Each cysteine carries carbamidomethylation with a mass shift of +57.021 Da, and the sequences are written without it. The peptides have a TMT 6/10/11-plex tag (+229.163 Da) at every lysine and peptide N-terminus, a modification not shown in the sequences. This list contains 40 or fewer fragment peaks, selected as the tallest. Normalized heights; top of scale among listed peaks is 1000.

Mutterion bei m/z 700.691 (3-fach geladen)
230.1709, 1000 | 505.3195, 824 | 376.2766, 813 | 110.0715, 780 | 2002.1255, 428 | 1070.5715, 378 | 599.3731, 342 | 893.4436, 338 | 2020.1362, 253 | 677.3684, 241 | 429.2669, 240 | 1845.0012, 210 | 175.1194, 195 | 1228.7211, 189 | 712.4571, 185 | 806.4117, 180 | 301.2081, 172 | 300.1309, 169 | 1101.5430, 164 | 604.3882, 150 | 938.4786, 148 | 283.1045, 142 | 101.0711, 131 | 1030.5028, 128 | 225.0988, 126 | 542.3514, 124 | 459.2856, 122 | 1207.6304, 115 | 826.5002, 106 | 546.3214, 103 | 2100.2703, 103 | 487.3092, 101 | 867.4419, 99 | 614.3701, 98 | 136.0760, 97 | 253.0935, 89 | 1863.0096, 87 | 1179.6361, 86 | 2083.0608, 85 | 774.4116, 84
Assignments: 376.2766 (y1 +K), 505.3195 (y2 +E), 677.3684 (y4 +GD), 806.4117 (y5 +E), 893.4436 (y6 +S), 1030.5028 (y7 +H), 301.2081 (b1 +A), 429.2669 (b2 +Q), 542.3514 (b3 +L), 599.3731 (b4 +G), 712.4571 (b5 +I), 826.5002 (b6 +N), 1070.5715 (b8 +ED), 1207.6304 (b9 +H), 487.3092 (y2-H2O), 1179.6361 (a9), 225.0988 (internal-HS), 253.0935 (internal-DH), 101.0711 (imm. Q), 110.0715 (imm. H), 230.1709 (cleaved tag)
Shortlist:
1. AQLGINEDHSEGDEK (confidence 99%)
Chemical formula: C82[13C]8H144N22[15N]2O33; Monoisotopic mass: 2099.0537 Da; Matched intensity: 69%; Bond coverage: 12 of 14; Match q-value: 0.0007; Protein: Cytospin-A (SPECC1L, Q69YQ0); Location: 211-225; Taxon: Homo sapiens; Observed mass: 2099.051 Da; Order taken from the database: E7-D8, G12-D13

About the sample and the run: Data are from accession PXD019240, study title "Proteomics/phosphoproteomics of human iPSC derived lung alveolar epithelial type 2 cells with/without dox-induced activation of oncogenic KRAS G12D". The sample originates from Homo sapiens. Conditions of this sample: strain: iPSC line with NKX2-1 GFP and SFTPC tdTomato reporters; material: iPSC-derived alveolar epithelial type 2 cells; genotype: doxycycline-inducible KRAS G12D in AAVS1; extract: whole proteome; tmt mix: doxycycline vs vehicle. The protease here was trypsin. Note that the instrument was Q Exactive HF-X. Multiply charged fragments may be listed at their singly charged m/z, since the data were charge-deconvoluted.